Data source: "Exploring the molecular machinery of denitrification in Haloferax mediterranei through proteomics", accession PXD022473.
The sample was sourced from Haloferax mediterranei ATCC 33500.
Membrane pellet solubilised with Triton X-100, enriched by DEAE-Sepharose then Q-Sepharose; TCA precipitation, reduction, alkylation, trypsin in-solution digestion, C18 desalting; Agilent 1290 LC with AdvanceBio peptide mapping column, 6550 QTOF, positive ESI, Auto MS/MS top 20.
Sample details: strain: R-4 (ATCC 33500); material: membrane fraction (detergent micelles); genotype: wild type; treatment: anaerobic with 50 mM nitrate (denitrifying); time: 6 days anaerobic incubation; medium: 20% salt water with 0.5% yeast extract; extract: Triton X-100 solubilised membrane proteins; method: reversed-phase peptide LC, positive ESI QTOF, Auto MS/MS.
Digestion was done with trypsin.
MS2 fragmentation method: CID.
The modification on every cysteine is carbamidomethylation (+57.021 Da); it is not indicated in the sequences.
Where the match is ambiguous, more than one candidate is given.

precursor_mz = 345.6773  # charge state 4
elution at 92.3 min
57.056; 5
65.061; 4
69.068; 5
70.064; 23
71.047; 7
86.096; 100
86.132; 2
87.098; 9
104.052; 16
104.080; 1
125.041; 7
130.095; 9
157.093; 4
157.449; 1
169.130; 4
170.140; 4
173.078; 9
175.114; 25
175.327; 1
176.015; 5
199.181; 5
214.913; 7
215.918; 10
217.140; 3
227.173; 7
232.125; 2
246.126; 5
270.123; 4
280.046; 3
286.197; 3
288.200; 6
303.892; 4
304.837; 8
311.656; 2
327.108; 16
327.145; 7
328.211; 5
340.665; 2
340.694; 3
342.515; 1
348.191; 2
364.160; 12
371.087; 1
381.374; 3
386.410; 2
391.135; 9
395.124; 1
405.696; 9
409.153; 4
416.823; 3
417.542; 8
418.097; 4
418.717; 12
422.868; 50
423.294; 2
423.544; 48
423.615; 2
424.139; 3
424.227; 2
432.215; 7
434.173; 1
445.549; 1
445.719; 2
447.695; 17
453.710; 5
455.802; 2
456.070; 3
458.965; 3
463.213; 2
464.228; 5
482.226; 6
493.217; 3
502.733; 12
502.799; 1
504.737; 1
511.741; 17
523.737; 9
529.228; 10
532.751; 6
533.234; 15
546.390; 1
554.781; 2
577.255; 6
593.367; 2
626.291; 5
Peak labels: none
Suggested sequence: unknown
Observed mass: 1378.680 Da